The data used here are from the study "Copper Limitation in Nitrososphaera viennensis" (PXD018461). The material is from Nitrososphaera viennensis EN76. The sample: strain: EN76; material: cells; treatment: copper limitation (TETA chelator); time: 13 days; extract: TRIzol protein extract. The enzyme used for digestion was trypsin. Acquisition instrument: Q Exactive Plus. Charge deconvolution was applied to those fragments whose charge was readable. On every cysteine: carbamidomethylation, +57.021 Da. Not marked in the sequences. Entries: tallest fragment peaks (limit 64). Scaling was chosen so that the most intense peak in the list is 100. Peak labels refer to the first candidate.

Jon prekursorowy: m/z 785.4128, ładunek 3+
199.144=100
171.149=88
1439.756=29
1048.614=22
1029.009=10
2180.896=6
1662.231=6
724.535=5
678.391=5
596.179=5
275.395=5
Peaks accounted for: 678.391 is y5; 1048.614 is y9; 1439.756 is y12 +DEF; 1029.009 is y18²⁺; 199.144 is b2 +VV; 171.149 is a2
Sequence: VVVTNSTDVDEFSALVKEVFR (0.90)
Matched intensity: 91%
Bond coverage: 5 of 20
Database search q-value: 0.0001
Protein: 7-carboxy-7-deazaguanine synthase (queE, A0A060HQZ9)
Species: Nitrososphaera viennensis
Residues the ladder does not order: T4-V9, D10-F12, S13-V16, K17-R21